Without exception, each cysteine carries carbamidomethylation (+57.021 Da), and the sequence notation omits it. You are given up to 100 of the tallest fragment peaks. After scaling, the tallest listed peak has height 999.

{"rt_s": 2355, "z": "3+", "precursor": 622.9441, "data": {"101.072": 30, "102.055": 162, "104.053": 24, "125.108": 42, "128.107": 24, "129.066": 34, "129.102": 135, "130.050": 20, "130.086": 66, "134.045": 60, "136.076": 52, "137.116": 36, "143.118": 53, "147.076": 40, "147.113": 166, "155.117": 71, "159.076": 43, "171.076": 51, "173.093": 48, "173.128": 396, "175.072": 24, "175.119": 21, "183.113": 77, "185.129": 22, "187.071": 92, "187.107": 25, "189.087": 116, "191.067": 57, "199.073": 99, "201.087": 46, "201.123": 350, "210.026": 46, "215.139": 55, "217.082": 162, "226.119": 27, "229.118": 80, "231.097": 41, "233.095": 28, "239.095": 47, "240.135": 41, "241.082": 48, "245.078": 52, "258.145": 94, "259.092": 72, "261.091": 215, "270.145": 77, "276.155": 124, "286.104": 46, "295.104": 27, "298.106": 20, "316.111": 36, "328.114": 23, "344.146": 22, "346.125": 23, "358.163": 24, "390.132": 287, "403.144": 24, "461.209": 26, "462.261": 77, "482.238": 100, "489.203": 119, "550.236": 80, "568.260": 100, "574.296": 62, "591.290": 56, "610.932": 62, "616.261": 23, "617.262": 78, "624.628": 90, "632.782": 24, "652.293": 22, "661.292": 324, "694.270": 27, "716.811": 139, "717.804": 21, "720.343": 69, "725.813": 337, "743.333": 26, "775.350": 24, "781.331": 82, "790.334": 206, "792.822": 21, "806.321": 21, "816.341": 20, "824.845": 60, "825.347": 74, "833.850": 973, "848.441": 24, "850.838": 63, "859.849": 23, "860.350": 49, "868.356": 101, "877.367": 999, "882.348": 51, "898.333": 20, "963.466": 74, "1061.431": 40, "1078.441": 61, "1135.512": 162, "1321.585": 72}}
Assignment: LSSEEGEGDDKEESVEK (99%)
Mods: none | Elemental formula: C74H119N19O37 | Theoretical neutral mass: 1865.8014 Da | Error: +4.8 ppm | Bond coverage: 12 of 16 | Taxon: Homo sapiens | Neutral mass: 1865.810 Da | Order not shown by the fragments: G8-D9, E12-V15
Assigned peaks: 877.367 = y16++ | 833.850 = y15++ | 173.128 = a2 | 201.123 = b2 | 725.813 = y13++ | 661.292 = y12++ | 790.334 = y14++ | 147.113 = y1 | 102.055 = Imm-E | 1135.512 = y10 | 217.082 = int(SE) | 716.811 = y13-H2O++ | 129.102 = y1-H2O | 276.155 = y2 | 189.087 = int(SE-CO) | 868.356 = y16-H2O++ | 568.260 = y10++ | 482.238 = y8++ | 199.073 = int(SE-H2O) | 258.145 = y2-H2O | 187.071 = int(EG) | 781.331 = y14-H2O++ | 229.118 = int(VE) | 617.262 = precursor-NH3+++ | 270.145 = b3-H2O | 183.113 = b2-H2O | 825.347 = y15-H2O++ isotope | 963.466 = y8 | 1321.585 = y12 | 259.092 = int(EE) | 720.343 = y6 | 130.086 = y1-NH3 | 824.845 = y15-H2O++ | 241.082 = int(EE-H2O) | 159.076 = int(EG-CO) | 231.097 = int(EE-CO) | 147.076 = int(SS-CO) | 187.107 = int(SV) | 175.072 = int(SS) | 403.144 = int(SEEG) | 632.782 = y11++ | 848.441 = y7 | 328.114 = int(SEE-H2O) | 346.125 = int(SEE)

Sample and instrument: Source organism: Homo sapiens. Sample conditions: material: prostate tissue, FFPE radical prostatectomy; extract: whole cell protein extract, FASP digest; method: super-SILAC spike-in, SAX fractionation, Q Exactive. The proteins were cleaved with trypsin. Acquired with HCD fragmentation.